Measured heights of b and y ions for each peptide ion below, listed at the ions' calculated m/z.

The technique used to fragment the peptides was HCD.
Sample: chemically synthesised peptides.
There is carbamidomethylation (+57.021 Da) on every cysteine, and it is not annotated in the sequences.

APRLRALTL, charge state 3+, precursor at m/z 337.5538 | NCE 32
```
132.10 ; intensité 44 y1
169.10 ; intensité 3 b2
233.15 ; intensité 6 y2
297.70 ; intensité 100 b5 2+
325.20 ; intensité 7 b3
333.21 ; intensité 47 b6 2+
346.23 ; intensité 4 y3
389.76 ; intensité 30 b7 2+
417.27 ; intensité 15 y4
438.28 ; intensité 2 b4
440.28 ; intensité 11 b8 2+
470.31 ; intensité 6 y8 2+
594.38 ; intensité 3 b5
665.42 ; intensité 3 b6
778.50 ; intensité 3 b7
```

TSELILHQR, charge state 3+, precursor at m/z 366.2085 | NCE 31
```
175.12 ; intensité 25 y1
189.09 ; intensité 34 b2
220.62 ; intensité 23 y3 2+
277.16 ; intensité 17 y4 2+
303.18 ; intensité 27 y2
318.13 ; intensité 2 b3
333.71 ; intensité 9 y5 2+
390.25 ; intensité 8 y6 2+
440.24 ; intensité 69 y3
553.32 ; intensité 100 y4
666.40 ; intensité 50 y5
779.49 ; intensité 23 y6
```

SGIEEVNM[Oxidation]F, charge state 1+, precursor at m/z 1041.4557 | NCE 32
```
258.14 ; intensité 53 b3
313.12 ; intensité 73 y2
387.19 ; intensité 43 b4
427.16 ; intensité 77 y3
516.23 ; intensité 100 b5
526.23 ; intensité 13 y4
615.30 ; intensité 32 b6
876.38 ; intensité 15 b8
```

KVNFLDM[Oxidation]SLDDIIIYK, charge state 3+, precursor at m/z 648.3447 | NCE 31
```
147.11 ; intensité 17 y1
228.17 ; intensité 5 b2
310.18 ; intensité 41 y2
342.21 ; intensité 10 b3
359.20 ; intensité 1 b6 2+
423.26 ; intensité 30 y3
432.72 ; intensité 9 b7 2+
476.23 ; intensité 5 b8 2+
489.28 ; intensité 56 b4
536.34 ; intensité 20 y4
602.37 ; intensité 20 b5
647.80 ; intensité 3 b11 2+
649.43 ; intensité 12 y5
717.39 ; intensité 41 b6
764.46 ; intensité 23 y6
864.43 ; intensité 12 b7
879.48 ; intensité 100 y7
951.46 ; intensité 32 b8
992.57 ; intensité 18 y8
1064.54 ; intensité 1 b9
1079.60 ; intensité 15 y9
1294.60 ; intensité 6 b11
1407.68 ; intensité 1 b12
```

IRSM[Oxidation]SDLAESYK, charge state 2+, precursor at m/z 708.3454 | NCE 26
```
147.11 ; intensité 83 y1
310.18 ; intensité 61 y2
397.21 ; intensité 100 y3
445.72 ; intensité 10 b8 2+
526.25 ; intensité 19 y4
553.76 ; intensité 10 b10 2+
706.32 ; intensité 97 b6
710.37 ; intensité 76 y6
819.40 ; intensité 29 b7
890.44 ; intensité 17 b8
1019.48 ; intensité 90 b9
1106.51 ; intensité 78 b10
1146.50 ; intensité 14 y10
1269.58 ; intensité 68 b11
```

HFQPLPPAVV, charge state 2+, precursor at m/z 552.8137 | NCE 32
```
118.09 ; intensité 8 y1
217.15 ; intensité 19 y2
285.13 ; intensité 11 b2
312.17 ; intensité 27 b5 2+
360.70 ; intensité 40 b6 2+
385.24 ; intensité 7 y4
409.22 ; intensité 5 b7 2+
413.19 ; intensité 30 b3
444.74 ; intensité 1 b8 2+
482.30 ; intensité 34 y5
510.25 ; intensité 5 b4
623.33 ; intensité 100 b5
720.38 ; intensité 4 b6
888.47 ; intensité 82 b8
987.54 ; intensité 9 b9
```

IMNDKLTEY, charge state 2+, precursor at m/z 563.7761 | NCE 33
```
182.08 ; intensité 100 y1
245.13 ; intensité 37 b2
311.12 ; intensité 3 y2
359.17 ; intensité 11 b3
412.17 ; intensité 3 y3
473.24 ; intensité 6 b8 2+
474.20 ; intensité 8 b4
602.30 ; intensité 48 b5
653.35 ; intensité 16 y5
715.38 ; intensité 16 b6
768.38 ; intensité 22 y6
816.43 ; intensité 14 b7
882.42 ; intensité 76 y7
945.47 ; intensité 12 b8
1013.46 ; intensité 51 y8
```

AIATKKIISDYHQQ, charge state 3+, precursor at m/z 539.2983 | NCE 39
```
147.08 ; intensité 100 y1
185.13 ; intensité 98 b2
256.17 ; intensité 13 b3
275.14 ; intensité 24 y2
357.21 ; intensité 6 b4
412.19 ; intensité 57 y3
575.26 ; intensité 35 y4
613.40 ; intensité 5 b6
690.28 ; intensité 8 y5
716.38 ; intensité 11 y12 2+
726.49 ; intensité 8 b7
777.32 ; intensité 37 y6
890.40 ; intensité 25 y7
1003.48 ; intensité 20 y8
1131.58 ; intensité 15 y9
```

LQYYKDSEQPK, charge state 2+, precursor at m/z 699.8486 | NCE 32
```
147.11 ; intensité 8 y1
242.15 ; intensité 100 b2
244.17 ; intensité 81 y2
372.22 ; intensité 8 y3
405.21 ; intensité 30 b3
416.21 ; intensité 7 y7 2+
497.75 ; intensité 6 y8 2+
501.27 ; intensité 4 y4
568.28 ; intensité 3 b4
579.28 ; intensité 36 y9 2+
588.30 ; intensité 24 y5
643.31 ; intensité 13 y10 2+
703.33 ; intensité 35 y6
811.40 ; intensité 6 b6
831.42 ; intensité 38 y7
994.48 ; intensité 43 y8
1027.47 ; intensité 6 b8
1155.53 ; intensité 10 b9
1157.55 ; intensité 73 y9
```

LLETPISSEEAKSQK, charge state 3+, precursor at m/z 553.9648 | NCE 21
```
227.18 ; intensité 22 b2
356.22 ; intensité 3 b3
457.27 ; intensité 3 b4
553.79 ; intensité 6 y10 2+
602.31 ; intensité 27 y11 2+
652.84 ; intensité 21 y12 2+
717.36 ; intensité 100 y13 2+
773.90 ; intensité 15 y14 2+
```

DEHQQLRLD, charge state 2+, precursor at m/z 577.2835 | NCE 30
```
382.14 ; intensité 28 b3
403.23 ; intensité 17 y3
454.22 ; intensité 26 b7 2+
455.25 ; intensité 100 y7 2+
510.19 ; intensité 10 b4
510.76 ; intensité 31 b8 2+
516.31 ; intensité 16 y4
519.77 ; intensité 27 y8 2+
638.25 ; intensité 8 b5
644.37 ; intensité 34 y5
772.43 ; intensité 49 y6
909.49 ; intensité 10 y7
```

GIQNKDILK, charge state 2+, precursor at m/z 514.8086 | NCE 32
```
147.11 ; intensité 100 y1
171.11 ; intensité 43 b2
260.20 ; intensité 40 y2
299.17 ; intensité 16 b3
328.67 ; intensité 2 b6 2+
365.73 ; intensité 2 y6 2+
373.28 ; intensité 35 y3
385.21 ; intensité 2 b7 2+
413.21 ; intensité 7 b4
429.76 ; intensité 33 y7 2+
486.30 ; intensité 14 y8 2+
488.31 ; intensité 26 y4
541.31 ; intensité 6 b5
616.40 ; intensité 26 y5
656.34 ; intensité 55 b6
730.45 ; intensité 73 y6
769.42 ; intensité 58 b7
858.50 ; intensité 79 y7
882.50 ; intensité 22 b8
```

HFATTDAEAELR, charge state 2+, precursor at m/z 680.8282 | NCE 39
```
175.12 ; intensité 43 y1
285.13 ; intensité 76 b2
288.20 ; intensité 100 y2
356.17 ; intensité 4 b3
417.25 ; intensité 2 y3
488.28 ; intensité 16 y4
617.33 ; intensité 2 y5
673.29 ; intensité 1 b6
688.36 ; intensité 30 y6
803.39 ; intensité 6 y7
904.44 ; intensité 6 y8
1005.48 ; intensité 10 y9
1076.52 ; intensité 29 y10
1223.59 ; intensité 17 y11
```

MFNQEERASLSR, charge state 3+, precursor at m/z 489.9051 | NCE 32
```
175.12 ; intensité 6 y1
262.15 ; intensité 2 y2
279.12 ; intensité 4 b2
345.21 ; intensité 5 y6 2+
375.24 ; intensité 1 y3
409.73 ; intensité 11 y7 2+
462.27 ; intensité 2 y4
474.25 ; intensité 8 y8 2+
533.30 ; intensité 4 y5
538.28 ; intensité 15 y9 2+
595.30 ; intensité 100 y10 2+
668.83 ; intensité 88 y11 2+
```